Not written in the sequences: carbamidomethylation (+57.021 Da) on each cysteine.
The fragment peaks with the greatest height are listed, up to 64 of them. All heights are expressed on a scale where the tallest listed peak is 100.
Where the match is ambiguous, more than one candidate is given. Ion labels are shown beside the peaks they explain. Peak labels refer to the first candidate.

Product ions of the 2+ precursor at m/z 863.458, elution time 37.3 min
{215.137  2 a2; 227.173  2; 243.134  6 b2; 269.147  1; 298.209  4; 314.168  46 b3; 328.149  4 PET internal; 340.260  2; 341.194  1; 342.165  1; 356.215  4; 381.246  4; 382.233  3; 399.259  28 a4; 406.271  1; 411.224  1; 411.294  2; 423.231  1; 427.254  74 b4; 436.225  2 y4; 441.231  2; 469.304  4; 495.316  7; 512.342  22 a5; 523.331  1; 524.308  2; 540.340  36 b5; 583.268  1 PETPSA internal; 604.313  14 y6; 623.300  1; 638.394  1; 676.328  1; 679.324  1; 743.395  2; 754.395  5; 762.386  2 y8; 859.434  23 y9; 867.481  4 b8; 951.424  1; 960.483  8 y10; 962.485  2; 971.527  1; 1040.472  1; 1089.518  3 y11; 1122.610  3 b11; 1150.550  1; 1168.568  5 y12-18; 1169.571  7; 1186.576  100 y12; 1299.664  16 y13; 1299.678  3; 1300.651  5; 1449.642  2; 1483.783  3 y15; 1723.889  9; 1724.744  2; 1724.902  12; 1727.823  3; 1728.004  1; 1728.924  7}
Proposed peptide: LEAILPETPSAPASMAK (prob. 0.99)
Modified residues: none; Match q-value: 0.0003; Protein's organism: Caulobacter vibrioides

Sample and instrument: The specimen is from Caulobacter vibrioides NA1000. Sample details: strain: NA1000; material: whole cells. Peptides were generated by digestion with trypsin. Spectrometer: timsTOF Pro.